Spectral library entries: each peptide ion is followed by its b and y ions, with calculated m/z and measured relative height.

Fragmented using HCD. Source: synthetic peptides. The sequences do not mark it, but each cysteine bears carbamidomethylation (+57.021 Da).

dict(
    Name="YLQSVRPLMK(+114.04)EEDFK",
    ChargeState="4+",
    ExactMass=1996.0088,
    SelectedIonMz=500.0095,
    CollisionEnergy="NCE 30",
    ions=[
    (147.113, 310, "y1"),
    (277.155, 340, "b2"),
    (294.181, 999, "y2"),
    (334.150, 10, "y5²⁺"),
    (405.213, 40, "b3"),
    (409.208, 130, "y3"),
    (422.737, 10, "b7²⁺"),
    (455.219, 60, "y6²⁺"),
    (479.279, 50, "b8²⁺"),
    (520.740, 40, "y7²⁺"),
    (530.277, 70, "b12³⁺"),
    (531.608, 20, "y12³⁺"),
    (538.251, 200, "y4"),
    (544.800, 30, "b9²⁺"),
    (568.619, 719, "b13³⁺"),
    (611.989, 20, "y14³⁺"),
    (625.808, 40, "y9²⁺"),
    (667.293, 300, "y5"),
    (703.858, 80, "y10²⁺"),
    (753.393, 140, "y11²⁺"),
    (796.909, 719, "y12²⁺"),
    (852.425, 220, "b13²⁺"),
    (860.938, 160, "y13²⁺"),
    (909.431, 100, "y6"),
    (1040.472, 20, "y7")
]
)

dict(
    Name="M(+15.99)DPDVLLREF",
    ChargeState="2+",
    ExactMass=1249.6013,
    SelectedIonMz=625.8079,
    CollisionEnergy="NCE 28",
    ions=[
    (166.086, 40, "y1"),
    (263.070, 669, "b2"),
    (295.129, 20, "y2"),
    (360.122, 30, "b3"),
    (451.230, 180, "y3"),
    (475.149, 60, "b4"),
    (494.777, 719, "y8²⁺"),
    (543.268, 60, "b9²⁺"),
    (552.290, 30, "y9²⁺"),
    (564.314, 200, "y4"),
    (574.218, 110, "b5"),
    (677.398, 400, "y5"),
    (687.302, 70, "b6"),
    (776.466, 120, "y6"),
    (800.386, 50, "b7"),
    (891.493, 100, "y7"),
    (956.487, 40, "b8"),
    (988.546, 999, "y8"),
    (1103.573, 90, "y9")
]
)

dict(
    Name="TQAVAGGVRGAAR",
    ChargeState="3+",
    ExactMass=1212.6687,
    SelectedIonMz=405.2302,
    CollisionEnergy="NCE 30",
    ions=[
    (175.119, 40, "y1"),
    (230.114, 130, "b2"),
    (301.151, 30, "b3"),
    (372.217, 70, "y8²⁺"),
    (374.215, 20, "y4"),
    (407.736, 230, "y9²⁺"),
    (457.270, 250, "y10²⁺"),
    (492.789, 999, "y11²⁺"),
    (556.818, 50, "y12²⁺")
]
)

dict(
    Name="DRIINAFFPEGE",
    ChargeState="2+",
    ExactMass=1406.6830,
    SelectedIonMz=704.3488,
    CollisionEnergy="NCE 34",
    ions=[
    (148.060, 90, "y1"),
    (205.082, 150, "y2"),
    (272.135, 20, "b2"),
    (334.124, 60, "y3"),
    (342.195, 30, "b6²⁺"),
    (385.219, 10, "b3"),
    (415.730, 10, "b7²⁺"),
    (431.177, 999, "y4"),
    (498.303, 40, "b4"),
    (578.246, 150, "y5"),
    (612.346, 40, "b5"),
    (683.383, 130, "b6"),
    (830.452, 340, "b7"),
    (977.520, 599, "b8"),
    (1203.616, 60, "b10")
]
)

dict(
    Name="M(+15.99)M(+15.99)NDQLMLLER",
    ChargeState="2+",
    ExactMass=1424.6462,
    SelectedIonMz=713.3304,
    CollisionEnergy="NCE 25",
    ions=[
    (175.119, 330, "y1"),
    (295.078, 589, "b2"),
    (304.162, 619, "y2"),
    (409.121, 130, "b3"),
    (417.246, 939, "y3"),
    (524.148, 240, "b4"),
    (530.330, 859, "y4"),
    (639.813, 120, "y10²⁺"),
    (652.207, 200, "b5"),
    (661.370, 999, "y5"),
    (765.291, 230, "b6"),
    (774.454, 579, "y6"),
    (896.331, 150, "b7"),
    (902.513, 420, "y7"),
    (1009.415, 170, "b8"),
    (1017.540, 390, "y8"),
    (1122.499, 100, "b9"),
    (1131.583, 869, "y9"),
    (1251.542, 70, "b10"),
    (1278.618, 60, "y10")
]
)

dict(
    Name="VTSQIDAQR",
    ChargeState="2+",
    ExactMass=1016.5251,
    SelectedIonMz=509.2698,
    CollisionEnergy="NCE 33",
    ions=[
    (175.119, 170, "y1"),
    (201.123, 430, "b2"),
    (303.178, 70, "y2"),
    (365.696, 40, "y6²⁺"),
    (374.215, 500, "y3"),
    (409.212, 30, "y7²⁺"),
    (416.214, 40, "b4"),
    (459.736, 20, "y8²⁺"),
    (489.242, 719, "y4"),
    (602.326, 749, "y5"),
    (730.384, 250, "y6"),
    (817.416, 999, "y7"),
    (918.464, 270, "y8")
]
)

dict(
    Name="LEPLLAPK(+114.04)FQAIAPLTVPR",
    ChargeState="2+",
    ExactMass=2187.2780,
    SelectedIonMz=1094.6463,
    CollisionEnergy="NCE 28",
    ions=[
    (175.119, 10, "y1"),
    (243.134, 50, "b2"),
    (272.172, 120, "y2"),
    (340.187, 80, "b3"),
    (371.240, 30, "y3"),
    (453.271, 130, "b4"),
    (472.288, 30, "y4"),
    (566.355, 220, "b5"),
    (637.392, 430, "b6"),
    (682.425, 230, "y6"),
    (734.445, 30, "b7"),
    (753.462, 210, "y7"),
    (776.454, 999, "y13²⁺"),
    (811.972, 350, "y14²⁺"),
    (866.546, 80, "y8"),
    (868.515, 90, "y15²⁺"),
    (937.583, 90, "y9"),
    (973.583, 889, "y17²⁺"),
    (976.583, 20, "b8"),
    (1065.641, 110, "y10"),
    (1123.651, 30, "b9"),
    (1212.710, 130, "y11"),
    (1435.831, 40, "b12"),
    (1454.848, 30, "y12"),
    (1506.868, 30, "b13"),
    (1551.901, 929, "y13"),
    (1622.938, 310, "y14"),
    (1736.022, 60, "y15")
]
)

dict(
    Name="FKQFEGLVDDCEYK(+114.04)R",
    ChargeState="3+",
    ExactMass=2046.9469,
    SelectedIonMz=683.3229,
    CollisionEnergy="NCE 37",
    ions=[
    (175.119, 470, "y1"),
    (276.171, 230, "b2"),
    (290.664, 20, "y3²⁺"),
    (355.185, 20, "y4²⁺"),
    (369.184, 30, "b6²⁺"),
    (404.229, 240, "b3"),
    (417.257, 260, "y2"),
    (435.200, 60, "y5²⁺"),
    (492.714, 20, "y6²⁺"),
    (551.298, 60, "b4"),
    (580.320, 739, "y3"),
    (590.288, 90, "b10²⁺"),
    (680.340, 70, "b5"),
    (709.363, 589, "y4"),
    (737.362, 170, "b6"),
    (850.446, 260, "b7"),
    (869.393, 699, "y5"),
    (949.514, 50, "b8"),
    (984.420, 509, "y6"),
    (1099.447, 999, "y7"),
    (1179.568, 20, "b10"),
    (1198.516, 280, "y8"),
    (1311.600, 40, "y9"),
    (1368.621, 60, "y10"),
    (1497.664, 30, "y11")
]
)

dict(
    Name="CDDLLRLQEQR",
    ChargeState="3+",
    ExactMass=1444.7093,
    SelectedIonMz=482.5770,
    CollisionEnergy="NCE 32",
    ions=[
    (175.119, 140, "y1"),
    (276.065, 100, "b2"),
    (303.178, 240, "y2"),
    (387.184, 20, "b6²⁺"),
    (391.092, 100, "b3"),
    (415.236, 220, "y6²⁺"),
    (432.220, 80, "y3"),
    (471.778, 639, "y7²⁺"),
    (528.320, 539, "y8²⁺"),
    (560.279, 80, "y4"),
    (585.833, 999, "y9²⁺"),
    (643.347, 799, "y10²⁺"),
    (673.363, 110, "y5")
]
)